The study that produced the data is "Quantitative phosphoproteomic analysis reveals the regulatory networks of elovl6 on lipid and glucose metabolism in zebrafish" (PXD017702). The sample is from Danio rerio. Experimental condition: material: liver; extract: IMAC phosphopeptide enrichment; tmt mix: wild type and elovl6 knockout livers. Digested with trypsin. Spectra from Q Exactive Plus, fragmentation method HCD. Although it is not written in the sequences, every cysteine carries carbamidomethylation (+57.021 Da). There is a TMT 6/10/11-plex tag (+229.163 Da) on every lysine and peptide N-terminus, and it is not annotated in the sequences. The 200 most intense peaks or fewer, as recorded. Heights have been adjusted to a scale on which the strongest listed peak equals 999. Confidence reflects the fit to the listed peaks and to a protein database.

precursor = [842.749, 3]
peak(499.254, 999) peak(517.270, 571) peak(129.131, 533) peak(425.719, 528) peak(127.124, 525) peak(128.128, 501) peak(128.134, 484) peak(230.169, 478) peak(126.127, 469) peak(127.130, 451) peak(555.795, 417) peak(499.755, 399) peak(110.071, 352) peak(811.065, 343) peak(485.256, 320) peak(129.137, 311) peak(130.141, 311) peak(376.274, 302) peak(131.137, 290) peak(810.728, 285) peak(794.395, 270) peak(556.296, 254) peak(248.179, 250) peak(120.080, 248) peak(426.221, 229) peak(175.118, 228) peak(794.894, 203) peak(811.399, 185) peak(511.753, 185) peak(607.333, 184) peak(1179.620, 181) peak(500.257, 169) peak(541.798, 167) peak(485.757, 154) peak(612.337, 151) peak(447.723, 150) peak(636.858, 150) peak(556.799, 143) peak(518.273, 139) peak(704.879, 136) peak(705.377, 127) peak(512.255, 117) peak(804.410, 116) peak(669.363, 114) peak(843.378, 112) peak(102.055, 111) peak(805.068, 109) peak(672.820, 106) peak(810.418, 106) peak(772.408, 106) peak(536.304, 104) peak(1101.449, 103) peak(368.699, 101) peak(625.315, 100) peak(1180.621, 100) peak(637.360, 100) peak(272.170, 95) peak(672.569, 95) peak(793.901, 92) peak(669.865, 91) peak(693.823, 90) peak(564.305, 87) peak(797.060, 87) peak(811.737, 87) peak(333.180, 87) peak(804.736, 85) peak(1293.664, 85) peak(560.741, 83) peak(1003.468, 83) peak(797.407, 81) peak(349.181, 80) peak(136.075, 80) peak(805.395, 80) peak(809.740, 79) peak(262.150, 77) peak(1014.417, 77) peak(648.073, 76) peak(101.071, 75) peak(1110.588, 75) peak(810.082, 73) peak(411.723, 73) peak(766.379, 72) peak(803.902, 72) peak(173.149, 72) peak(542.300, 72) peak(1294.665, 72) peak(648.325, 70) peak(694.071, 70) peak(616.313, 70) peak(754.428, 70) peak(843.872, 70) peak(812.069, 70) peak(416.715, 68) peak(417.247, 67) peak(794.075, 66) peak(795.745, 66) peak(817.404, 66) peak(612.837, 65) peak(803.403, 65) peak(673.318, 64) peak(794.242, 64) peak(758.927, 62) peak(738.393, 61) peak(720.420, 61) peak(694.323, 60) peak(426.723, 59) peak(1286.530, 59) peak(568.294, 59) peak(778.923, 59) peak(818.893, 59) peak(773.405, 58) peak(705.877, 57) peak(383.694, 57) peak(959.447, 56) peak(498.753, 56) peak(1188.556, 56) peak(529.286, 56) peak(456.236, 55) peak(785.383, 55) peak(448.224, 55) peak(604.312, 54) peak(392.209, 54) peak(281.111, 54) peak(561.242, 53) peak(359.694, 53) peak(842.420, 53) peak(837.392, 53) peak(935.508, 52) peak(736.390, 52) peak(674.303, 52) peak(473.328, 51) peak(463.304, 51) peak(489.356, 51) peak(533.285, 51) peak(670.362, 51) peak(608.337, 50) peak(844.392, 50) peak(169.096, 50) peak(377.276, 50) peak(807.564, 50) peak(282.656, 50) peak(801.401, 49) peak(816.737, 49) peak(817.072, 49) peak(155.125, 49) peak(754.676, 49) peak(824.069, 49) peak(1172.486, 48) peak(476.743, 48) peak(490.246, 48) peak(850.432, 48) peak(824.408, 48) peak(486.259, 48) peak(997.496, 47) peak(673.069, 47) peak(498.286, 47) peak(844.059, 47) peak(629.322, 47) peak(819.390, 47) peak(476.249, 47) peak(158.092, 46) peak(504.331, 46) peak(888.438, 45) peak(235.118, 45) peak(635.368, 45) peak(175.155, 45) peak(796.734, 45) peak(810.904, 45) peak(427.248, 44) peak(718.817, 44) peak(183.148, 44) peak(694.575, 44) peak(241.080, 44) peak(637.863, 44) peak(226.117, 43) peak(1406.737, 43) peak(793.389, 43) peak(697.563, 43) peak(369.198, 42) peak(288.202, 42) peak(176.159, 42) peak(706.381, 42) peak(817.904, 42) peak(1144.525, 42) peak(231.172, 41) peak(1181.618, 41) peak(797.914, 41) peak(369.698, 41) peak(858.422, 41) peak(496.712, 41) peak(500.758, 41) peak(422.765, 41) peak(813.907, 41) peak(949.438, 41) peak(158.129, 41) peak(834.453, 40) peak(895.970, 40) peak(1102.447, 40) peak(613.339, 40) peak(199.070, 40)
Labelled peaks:
175.12 → y1
272.17 → y2
607.33 → y5
720.42 → y6
834.45 → y7
935.51 → y8
1179.62 → y10
1293.66 → y11
1406.74 → y12
496.71 → b6^2
560.74 → b7^2
674.30 → b9^2
158.09 → y1-NH3
498.29 → b3-H3PO4
629.32 → b4-H3PO4
766.38 → b5-H3PO4
383.69 → b5-H3PO4^2
447.72 → b6-H3PO4^2
511.75 → b7-H3PO4^2
568.29 → b8-H3PO4^2
625.32 → b9-H3PO4^2
476.25 → internal FTNL
101.07 → imm Q
110.07 → imm H
120.08 → imm F
230.17 → whole tag
126.13 → reporter ion
127.12 → reporter ion
127.13 → reporter ion
128.13 → reporter ion
128.13 → reporter ion
129.13 → reporter ion
129.14 → reporter ion
130.14 → reporter ion
131.14 → reporter ion
231.17 → whole tag iso1
448.22 → b6-H3PO4^2 iso1
512.26 → b7-H3PO4^2 iso1
561.24 → b7^2 iso1
608.34 → y5 iso1
1180.62 → y10 iso1
1181.62 → y10 iso2
1294.67 → y11 iso1
Best match: QAS[Phospho]MHQQINPFTNLPHTPR 99%
PTMs: phosphorylation on S3 | Theoretical neutral mass: 2525.2202 Da | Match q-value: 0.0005 | From protein: ATP-dependent RNA helicase DHX15 (dhx15, E7F3I8)